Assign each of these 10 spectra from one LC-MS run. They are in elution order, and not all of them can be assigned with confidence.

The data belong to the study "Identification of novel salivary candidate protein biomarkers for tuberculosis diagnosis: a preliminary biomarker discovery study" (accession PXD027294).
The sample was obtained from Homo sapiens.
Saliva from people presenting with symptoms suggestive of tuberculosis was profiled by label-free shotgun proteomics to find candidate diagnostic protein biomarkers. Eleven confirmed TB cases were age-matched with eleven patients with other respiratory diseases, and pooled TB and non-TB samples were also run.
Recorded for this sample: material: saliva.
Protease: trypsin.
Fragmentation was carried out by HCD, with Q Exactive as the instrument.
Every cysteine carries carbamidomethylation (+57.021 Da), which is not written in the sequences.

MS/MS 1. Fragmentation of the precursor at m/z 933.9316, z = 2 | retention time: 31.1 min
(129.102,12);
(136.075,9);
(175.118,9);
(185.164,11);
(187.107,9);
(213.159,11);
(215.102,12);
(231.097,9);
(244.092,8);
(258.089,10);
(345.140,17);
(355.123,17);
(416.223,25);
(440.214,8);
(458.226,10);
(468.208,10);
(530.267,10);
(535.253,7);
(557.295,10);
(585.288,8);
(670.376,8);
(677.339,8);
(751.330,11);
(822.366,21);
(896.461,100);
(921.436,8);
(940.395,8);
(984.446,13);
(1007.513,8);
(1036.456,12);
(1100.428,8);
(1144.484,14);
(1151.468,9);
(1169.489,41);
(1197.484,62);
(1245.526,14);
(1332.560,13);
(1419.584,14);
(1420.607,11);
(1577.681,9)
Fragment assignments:
129.102: y1-H2O
185.164: a2
213.159: b2
557.295: b5
670.376: b6
940.395: y9
1100.428: y10
1197.484: y11
Potential peptides:
  IVTENIPCGTTGTTCS[+27.9949]K, probability 0.10
  IVTENIPCGTTGTT[+27.9949]CSK, probability 0.05
  IVTENIPCGTTGT[+27.9949]TCSK, probability 0.05
  IVTENIPCGTT[+27.9949]GTTCSK, probability 0.05
  other, probability 0.75
These differ only in where the modification sits.

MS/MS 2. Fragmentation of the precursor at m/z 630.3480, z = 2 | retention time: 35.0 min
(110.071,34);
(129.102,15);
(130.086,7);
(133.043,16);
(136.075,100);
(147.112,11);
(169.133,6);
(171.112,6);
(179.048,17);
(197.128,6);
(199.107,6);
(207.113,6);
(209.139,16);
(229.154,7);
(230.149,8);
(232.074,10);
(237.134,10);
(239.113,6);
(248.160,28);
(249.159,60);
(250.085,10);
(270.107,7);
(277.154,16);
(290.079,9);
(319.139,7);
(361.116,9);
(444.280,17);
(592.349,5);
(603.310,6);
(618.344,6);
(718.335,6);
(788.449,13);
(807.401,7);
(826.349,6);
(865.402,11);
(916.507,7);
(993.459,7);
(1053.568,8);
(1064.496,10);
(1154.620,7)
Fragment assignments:
129.102: y1-H2O
130.086: y1-NH3
147.112: y1
618.344: y5
Potential peptides:
  LSVVDQEKVDK, probability 0.25
  HVIEIHIVHY, probability 0.20
  other, probability 0.55
More than one peptide fits the precursor and some of the fragments.

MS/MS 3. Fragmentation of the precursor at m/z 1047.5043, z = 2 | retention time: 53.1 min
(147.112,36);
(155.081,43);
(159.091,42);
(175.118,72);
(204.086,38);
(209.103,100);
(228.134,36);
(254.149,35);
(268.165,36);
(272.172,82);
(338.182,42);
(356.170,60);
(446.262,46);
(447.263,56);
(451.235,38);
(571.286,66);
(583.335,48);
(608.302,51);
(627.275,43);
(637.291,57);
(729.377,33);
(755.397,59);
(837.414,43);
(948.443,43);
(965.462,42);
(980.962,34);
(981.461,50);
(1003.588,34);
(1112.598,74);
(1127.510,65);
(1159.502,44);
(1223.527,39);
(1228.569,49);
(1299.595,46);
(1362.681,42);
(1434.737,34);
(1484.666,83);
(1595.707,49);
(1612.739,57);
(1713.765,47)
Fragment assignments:
155.081: b2
175.118: y1
268.165: b3
338.182: y2
637.291: y5
Potential peptides:
  GPLVKYSSDYFQAPSDYR at M+1, probability 0.60
  other, probability 0.40

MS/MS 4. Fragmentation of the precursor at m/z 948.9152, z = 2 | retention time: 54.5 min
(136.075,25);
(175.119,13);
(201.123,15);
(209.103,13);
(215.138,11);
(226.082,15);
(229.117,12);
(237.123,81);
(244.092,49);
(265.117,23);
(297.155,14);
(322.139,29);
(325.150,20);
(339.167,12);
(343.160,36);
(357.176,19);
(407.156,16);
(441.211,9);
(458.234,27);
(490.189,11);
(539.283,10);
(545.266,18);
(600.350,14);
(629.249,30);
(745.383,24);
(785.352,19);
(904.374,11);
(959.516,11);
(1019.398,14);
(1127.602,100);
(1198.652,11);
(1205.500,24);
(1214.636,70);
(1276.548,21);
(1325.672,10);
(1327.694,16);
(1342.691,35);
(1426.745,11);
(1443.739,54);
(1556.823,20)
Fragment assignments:
136.075: imm(Y)
237.123: a2
244.092: internal-GAD
265.117: b2
322.139: b3
357.176: internal-GADL
407.156: internal-YGAD
490.189: b5-H2O
629.249: y6
904.374: y8
1019.398: y9
1205.500: y11
1276.548: y12
Potential peptides:
  TYGADLASVDFQHASEDA, probability 0.90
Formula: C81H117N21O32; Mass error: -0.8 ppm; Bonds covered: 7 of 17; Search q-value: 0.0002; Source protein: Leukocyte elastase inhibitor (SERPINB1, P30740); Protein's organism: Homo sapiens

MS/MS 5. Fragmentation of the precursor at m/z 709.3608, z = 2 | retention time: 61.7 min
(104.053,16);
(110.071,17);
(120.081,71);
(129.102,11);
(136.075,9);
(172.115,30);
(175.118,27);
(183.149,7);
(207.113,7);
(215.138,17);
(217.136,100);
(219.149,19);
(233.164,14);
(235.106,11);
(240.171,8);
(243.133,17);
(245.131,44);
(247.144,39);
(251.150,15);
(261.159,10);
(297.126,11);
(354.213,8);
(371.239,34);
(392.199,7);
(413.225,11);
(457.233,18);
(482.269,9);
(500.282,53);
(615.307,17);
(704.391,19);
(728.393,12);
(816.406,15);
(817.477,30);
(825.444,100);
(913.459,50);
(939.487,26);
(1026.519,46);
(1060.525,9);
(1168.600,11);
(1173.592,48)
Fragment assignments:
104.053: imm(M)
120.081: imm(F)
175.118: y1
207.113: internal-FS-CO
217.136: a2
233.164: internal-LF-CO
235.106: internal-FS
245.131: b2
261.159: internal-LF
354.213: y3-NH3
371.239: y3
392.199: b3
413.225: y7++
482.269: y4-H2O
500.282: y4
615.307: y5
728.393: y6
825.444: y7
939.487: y8
1026.519: y9
1173.592: y10
Potential peptides:
  MLFSNPLDEPVR, probability 0.99
Formula: C63H100N16O19S; Mass error: -0.1 ppm; Bonds covered: 9 of 11; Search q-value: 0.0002; Source protein: Protein-glutamine gamma-glutamyltransferase E (TGM3, Q08188); Protein's organism: Homo sapiens

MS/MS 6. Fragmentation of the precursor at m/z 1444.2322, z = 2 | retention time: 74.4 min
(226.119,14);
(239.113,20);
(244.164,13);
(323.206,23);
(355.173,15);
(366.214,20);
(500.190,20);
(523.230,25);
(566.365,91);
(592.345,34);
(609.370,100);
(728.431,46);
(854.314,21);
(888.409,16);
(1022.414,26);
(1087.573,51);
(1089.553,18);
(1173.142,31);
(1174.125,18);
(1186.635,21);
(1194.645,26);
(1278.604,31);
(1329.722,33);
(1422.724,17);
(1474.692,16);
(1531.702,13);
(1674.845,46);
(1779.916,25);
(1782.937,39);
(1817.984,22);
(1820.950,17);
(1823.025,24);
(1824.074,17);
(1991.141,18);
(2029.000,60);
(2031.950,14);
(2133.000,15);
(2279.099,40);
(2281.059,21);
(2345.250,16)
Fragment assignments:
239.113: b2
244.164: y2
366.214: internal-PPK[+43.0058]
500.190: b4
523.230: internal-PPCPA
592.345: y5-NH3
609.370: y5
1022.414: b9
1194.645: y22++
1474.692: b13
1531.702: b14
2279.099: b21
Potential peptides:
  THTCPPCPAPELLGGPSVFLFPPK[+43.0058]PK, probability 0.20
  THTCPPCPAPELLGGPSVFLFPPKPK[+43.0058], probability 0.15
  other, probability 0.65
These differ only in where the modification sits.

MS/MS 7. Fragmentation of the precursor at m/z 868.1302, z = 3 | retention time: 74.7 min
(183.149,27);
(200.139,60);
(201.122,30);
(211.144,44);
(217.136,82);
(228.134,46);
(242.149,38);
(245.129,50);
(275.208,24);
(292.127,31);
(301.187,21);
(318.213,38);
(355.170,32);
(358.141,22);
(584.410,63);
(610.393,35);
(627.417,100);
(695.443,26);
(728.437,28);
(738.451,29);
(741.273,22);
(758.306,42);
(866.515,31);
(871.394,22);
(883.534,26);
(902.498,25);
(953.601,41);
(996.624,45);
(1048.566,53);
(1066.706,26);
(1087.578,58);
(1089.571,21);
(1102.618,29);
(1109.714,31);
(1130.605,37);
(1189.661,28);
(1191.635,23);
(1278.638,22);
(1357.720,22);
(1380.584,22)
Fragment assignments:
217.136: a2
245.129: b2
292.127: internal-SGF
301.187: y2-NH3
318.213: y2
358.141: internal-PME
610.393: y5-NH3
627.417: y5
738.451: y6-NH3
866.515: y7-NH3
883.534: y7
996.624: y8
1109.714: y9
1380.584: b13
Potential peptides:
  MLSGFSPMEGTNQLLLQQPLVK[+43.0058]K, probability 0.35
  other, probability 0.65

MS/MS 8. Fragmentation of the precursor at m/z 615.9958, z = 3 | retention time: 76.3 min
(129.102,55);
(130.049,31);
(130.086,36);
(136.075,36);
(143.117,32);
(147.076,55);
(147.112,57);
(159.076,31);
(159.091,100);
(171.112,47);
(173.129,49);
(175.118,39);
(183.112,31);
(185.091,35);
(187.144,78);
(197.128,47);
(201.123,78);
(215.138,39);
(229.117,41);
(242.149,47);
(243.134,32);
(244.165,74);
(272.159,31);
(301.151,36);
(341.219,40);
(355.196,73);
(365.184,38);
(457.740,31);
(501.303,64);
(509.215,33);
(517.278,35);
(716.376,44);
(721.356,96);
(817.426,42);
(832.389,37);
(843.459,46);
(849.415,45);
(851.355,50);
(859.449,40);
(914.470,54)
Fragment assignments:
129.102: y1-H2O
130.086: y1-NH3
147.112: y1
187.144: a2
197.128: b2-H2O
215.138: b2
365.184: y3
721.356: y6
832.389: y7-NH3
849.415: y7
Potential peptides:
  TLQGLEIELQS[+27.9949]QLSMK, probability 0.20
  TIQGLEIELQS[+27.9949]QLSMK, probability 0.20
  other, probability 0.60
These differ only by I and L, which have the same mass.

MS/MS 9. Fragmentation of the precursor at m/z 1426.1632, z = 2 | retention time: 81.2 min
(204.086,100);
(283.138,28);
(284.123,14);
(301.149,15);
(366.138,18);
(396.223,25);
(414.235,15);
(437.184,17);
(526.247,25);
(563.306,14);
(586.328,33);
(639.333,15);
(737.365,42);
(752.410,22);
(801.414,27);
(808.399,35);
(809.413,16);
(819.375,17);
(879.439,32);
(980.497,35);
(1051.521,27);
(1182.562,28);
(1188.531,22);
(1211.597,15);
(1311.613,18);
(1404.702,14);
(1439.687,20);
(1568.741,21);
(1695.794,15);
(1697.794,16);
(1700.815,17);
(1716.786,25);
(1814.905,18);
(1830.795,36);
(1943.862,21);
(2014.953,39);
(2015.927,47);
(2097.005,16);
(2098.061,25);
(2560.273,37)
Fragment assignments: none
Potential peptides: unidentified

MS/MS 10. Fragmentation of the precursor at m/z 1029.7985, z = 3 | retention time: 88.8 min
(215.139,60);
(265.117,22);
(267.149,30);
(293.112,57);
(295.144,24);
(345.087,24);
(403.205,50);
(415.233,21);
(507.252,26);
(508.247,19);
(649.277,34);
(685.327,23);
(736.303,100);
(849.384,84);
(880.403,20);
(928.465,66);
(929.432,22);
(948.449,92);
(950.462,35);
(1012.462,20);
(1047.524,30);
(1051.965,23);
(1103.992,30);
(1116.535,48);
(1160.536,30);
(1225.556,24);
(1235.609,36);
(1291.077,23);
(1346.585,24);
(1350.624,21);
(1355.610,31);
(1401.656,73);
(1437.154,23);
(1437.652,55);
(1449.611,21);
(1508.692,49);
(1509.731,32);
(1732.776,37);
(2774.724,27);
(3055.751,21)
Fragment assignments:
215.139: b2
265.117: internal-YE-CO
293.112: internal-YE
403.205: y3
507.252: b4
649.277: y5
736.303: y6
849.384: y7
880.403: b7
948.449: y8
1047.524: y9
1051.965: y19-NH3++
1103.992: y20++
1116.535: y10-H2O
1160.536: y21++
1235.609: y11
1346.585: y24-NH3++
1350.624: y12
1437.652: y13
1508.692: y14
1732.776: y16
Potential peptides:
  TLYEMELSQMQSHASDTSVVLSMDNNR at M+1, probability 0.80
  other, probability 0.20